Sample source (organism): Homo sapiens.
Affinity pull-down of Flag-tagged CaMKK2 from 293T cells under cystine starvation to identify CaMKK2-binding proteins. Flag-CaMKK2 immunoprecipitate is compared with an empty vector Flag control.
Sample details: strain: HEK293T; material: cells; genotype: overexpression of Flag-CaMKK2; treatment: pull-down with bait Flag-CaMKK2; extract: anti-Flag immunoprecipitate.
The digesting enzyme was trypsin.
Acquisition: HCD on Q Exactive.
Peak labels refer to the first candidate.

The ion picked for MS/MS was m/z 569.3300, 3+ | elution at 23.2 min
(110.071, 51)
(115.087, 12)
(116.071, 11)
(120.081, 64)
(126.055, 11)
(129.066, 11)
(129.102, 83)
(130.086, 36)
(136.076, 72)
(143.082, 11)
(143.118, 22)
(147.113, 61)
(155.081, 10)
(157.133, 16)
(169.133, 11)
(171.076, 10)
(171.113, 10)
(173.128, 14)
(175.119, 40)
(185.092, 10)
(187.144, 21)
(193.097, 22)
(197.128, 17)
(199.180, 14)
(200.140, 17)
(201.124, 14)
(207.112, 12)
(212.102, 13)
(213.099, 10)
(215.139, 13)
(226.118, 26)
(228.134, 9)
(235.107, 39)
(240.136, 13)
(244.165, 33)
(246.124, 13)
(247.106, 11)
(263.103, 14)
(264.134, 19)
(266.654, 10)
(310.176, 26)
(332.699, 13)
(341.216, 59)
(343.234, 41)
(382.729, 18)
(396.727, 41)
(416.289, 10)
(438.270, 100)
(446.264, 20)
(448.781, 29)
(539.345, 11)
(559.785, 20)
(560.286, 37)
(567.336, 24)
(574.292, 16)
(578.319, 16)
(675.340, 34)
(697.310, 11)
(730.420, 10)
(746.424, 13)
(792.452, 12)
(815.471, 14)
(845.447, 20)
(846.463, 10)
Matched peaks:
- 147.113: y1 +K
- 244.165: y2 +P
- 341.216: y3 +P
- 171.113: y3(2+)
- 438.270: y4 +P
- 815.471: y7 +YTI
- 567.336: b5
- 332.699: b6(2+) +P
- 792.452: b7 +Q
- 396.727: b7(2+)
- 446.264: b8(2+) +V
- 578.319: b10(2+) +YT
- 129.102: y1-18
- 130.086: y1-17
- 539.345: a5
- 136.076: immonium Y
Proposed sequence: GRPK[Carbamidomethyl]APQVYTIPPPK 35%; [Carbamidomethyl]-GRPKAPQVYTIPPPK 25%; something else 40%
Neutral mass: 1704.968 Da